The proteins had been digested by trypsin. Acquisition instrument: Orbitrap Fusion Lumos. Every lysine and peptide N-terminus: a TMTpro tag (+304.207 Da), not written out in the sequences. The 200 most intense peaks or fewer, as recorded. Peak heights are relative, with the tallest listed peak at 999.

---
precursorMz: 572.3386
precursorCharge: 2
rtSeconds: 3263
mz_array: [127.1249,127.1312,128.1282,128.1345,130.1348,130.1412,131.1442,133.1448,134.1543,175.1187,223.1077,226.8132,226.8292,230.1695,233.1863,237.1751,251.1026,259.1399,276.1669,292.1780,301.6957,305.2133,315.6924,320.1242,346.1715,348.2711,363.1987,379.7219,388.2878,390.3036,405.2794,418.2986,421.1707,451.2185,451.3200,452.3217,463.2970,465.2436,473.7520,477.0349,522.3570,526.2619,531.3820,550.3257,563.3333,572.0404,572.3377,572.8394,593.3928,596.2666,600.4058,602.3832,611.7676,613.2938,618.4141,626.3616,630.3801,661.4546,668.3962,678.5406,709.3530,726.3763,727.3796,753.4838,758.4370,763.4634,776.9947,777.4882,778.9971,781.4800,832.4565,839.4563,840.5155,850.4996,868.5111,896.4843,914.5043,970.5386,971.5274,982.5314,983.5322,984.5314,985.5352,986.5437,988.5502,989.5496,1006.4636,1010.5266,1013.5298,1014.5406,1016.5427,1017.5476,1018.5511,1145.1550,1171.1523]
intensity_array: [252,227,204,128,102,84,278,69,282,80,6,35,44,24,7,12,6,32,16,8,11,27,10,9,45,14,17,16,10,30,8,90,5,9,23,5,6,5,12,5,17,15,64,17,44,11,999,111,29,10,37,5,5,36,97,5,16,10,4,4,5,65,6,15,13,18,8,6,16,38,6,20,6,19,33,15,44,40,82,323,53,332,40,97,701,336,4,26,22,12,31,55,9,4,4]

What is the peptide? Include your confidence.
LISYSTR (99%)

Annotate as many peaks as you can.
127.1249: reporter ion
127.1312: reporter ion
128.1282: reporter ion
128.1345: reporter ion
130.1348: reporter ion
130.1412: reporter ion
131.1442: reporter ion
133.1448: reporter ion
134.1543: reporter ion
175.1187: y1
259.1399: y2-NH3
276.1669: y2
305.2133: tag ion
346.1715: y3-NH3
363.1987: y3
390.3036: a1
418.2986: b1
451.2185: int ISYS
526.2619: y4
531.3820: b2
563.3333: precursor-H2O 2+
572.3377: precursor 2+
572.8394: precursor 2+ 13C
596.2666: y5-NH3
600.4058: b3-H2O
613.2938: y5
618.4141: b3
709.3530: y6-NH3
726.3763: y6
727.3796: y6 13C
753.4838: a4
763.4634: b4-H2O
781.4800: b4
840.5155: a5
850.4996: b5-H2O
868.5111: b5

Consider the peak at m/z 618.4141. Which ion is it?
It is b3 at m/z 618.4141: the first 3 residues (LIS), charge 1+.

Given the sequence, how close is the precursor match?
The calculated m/z is 572.3383, so the error is +0.6 ppm.

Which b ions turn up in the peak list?
b1, b2, b3, b4 and b5.